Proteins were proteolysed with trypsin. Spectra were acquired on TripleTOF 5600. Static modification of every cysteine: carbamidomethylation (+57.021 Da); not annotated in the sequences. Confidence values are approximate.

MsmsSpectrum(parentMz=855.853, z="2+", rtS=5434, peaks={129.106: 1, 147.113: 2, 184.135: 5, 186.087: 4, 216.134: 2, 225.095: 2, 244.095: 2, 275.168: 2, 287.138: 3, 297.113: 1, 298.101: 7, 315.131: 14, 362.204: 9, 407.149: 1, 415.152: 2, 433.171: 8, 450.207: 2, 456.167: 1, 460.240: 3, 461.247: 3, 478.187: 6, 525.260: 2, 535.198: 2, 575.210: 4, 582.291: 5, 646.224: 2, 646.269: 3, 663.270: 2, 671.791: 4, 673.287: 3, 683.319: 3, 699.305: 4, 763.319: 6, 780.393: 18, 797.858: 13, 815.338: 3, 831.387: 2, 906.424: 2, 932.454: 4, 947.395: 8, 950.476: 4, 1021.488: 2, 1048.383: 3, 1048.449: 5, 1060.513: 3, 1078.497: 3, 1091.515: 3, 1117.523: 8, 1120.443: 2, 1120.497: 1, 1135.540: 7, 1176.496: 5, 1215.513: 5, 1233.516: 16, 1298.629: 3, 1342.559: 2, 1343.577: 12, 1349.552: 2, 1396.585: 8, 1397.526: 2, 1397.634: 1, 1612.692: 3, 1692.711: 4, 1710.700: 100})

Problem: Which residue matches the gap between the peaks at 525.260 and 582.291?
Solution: The gap amounts to 57.031; the matching residue is glycine (G) at residue mass 57.021.

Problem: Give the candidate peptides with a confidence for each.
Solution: ANEYGGATS[Phospho]PTGYSQK
Confidence: very strong, 98%
Other possibilities: none close

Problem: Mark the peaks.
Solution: y1 147.11 | y2 275.17 | y3 362.20 | y4 525.26 | y5 582.29 | y7 780.39 | y8 947.40 | y9 1048.45 | y11 1176.50 | y12 1233.52 | y13 1396.59 | y14^2+ 763.32 | b2 186.09 | b3 315.13 | b4 478.19 | b7 663.27 | y9-H3PO4 950.48 | y10-H3PO4 1021.49 | y11-H3PO4 1078.50 | y12-H3PO4 1135.54 | y12-H2O 1215.51 | b3-H2O 297.11 | b3-NH3 298.10 | b6-NH3 575.21 | a3 287.14 | prec 1710.70

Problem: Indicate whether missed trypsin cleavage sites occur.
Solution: Count: 0.